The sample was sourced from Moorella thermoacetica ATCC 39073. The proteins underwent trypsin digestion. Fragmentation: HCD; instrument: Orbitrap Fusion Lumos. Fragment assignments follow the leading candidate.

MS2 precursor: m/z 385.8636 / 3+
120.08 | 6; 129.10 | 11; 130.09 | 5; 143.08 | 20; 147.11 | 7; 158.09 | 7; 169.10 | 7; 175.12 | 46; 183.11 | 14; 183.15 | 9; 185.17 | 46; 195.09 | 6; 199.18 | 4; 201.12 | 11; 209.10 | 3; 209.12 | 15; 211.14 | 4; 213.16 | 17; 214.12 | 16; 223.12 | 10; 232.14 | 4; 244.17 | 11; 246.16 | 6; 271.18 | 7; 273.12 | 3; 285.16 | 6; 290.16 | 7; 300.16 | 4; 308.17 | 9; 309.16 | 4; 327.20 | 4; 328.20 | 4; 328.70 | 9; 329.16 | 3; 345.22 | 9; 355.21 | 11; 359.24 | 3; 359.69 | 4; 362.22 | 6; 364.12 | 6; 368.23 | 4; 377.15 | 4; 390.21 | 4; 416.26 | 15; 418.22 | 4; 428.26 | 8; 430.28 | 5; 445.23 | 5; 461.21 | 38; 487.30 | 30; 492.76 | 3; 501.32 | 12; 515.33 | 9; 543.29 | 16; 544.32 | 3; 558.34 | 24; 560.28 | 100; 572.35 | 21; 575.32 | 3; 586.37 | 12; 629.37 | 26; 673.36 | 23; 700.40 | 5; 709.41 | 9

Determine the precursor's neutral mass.
In daltons, 1154.569, from (m/z − 1.00728) × 3.

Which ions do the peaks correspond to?
158.09 is y1-17; 175.12 is y1; 246.16 is y2; 355.21 is y7^2; 359.24 is y3; 430.28 is y4; 492.76 is y10^2; 501.32 is y5; 572.35 is y6; 709.41 is y7

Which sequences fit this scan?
{"GGGGSMHAAALAR": "very strong"}

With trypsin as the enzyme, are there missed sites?
Count: 0.

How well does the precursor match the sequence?
Theory gives m/z 385.8611; the error is then +6.5 ppm.